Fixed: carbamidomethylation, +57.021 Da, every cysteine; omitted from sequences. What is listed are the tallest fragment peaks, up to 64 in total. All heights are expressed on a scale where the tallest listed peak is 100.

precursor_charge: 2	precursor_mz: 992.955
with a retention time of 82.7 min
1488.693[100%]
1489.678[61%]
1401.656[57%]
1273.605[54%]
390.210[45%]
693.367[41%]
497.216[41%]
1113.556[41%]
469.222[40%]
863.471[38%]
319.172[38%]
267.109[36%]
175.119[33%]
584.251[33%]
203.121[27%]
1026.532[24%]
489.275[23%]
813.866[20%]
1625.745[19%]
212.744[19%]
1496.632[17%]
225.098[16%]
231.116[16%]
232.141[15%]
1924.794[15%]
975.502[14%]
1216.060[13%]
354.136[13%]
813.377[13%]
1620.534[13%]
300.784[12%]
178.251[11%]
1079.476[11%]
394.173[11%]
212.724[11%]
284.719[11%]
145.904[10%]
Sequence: MVEHSQCSYGLGFVASGR
Confidence in the match: 0.99
Modifications: only the fixed ones
Formula: C84H129N25O27S2
Calculated mass: 1983.8931 Da
Share of listed intensity explained: 76%
Cleavages seen: 14 of 17
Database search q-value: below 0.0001
Measured neutral mass: 1983.895 Da
Stretches of unproven order: M1-V2, G10-L11, G12-F13
Labelled peaks:
y1: 175.119
a2: 203.121
internal HS: 225.098
b2: 231.116
y2: 232.141
internal EH: 267.109
y3: 319.172
y4: 390.210
a4: 469.222
y5: 489.275
b4: 497.216
b5: 584.251
y7: 693.367
y15²⁺: 813.377
y9: 863.471
y10: 1026.532
y11: 1113.556
y12: 1273.605
y13: 1401.656
y14: 1488.693
b13: 1496.632
y15: 1625.745

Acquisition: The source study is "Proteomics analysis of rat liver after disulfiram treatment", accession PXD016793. Sample from Rattus norvegicus. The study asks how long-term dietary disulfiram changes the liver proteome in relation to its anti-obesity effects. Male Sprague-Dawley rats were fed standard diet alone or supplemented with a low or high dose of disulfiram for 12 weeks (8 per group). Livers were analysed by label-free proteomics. Sample conditions: strain: Sprague-Dawley; material: liver; treatment: none (standard diet alone); dose: 0 mg/kg body weight; medium: standard diet; time: 12 weeks. Protease for the digest: trypsin. Setup: Q Exactive, HCD.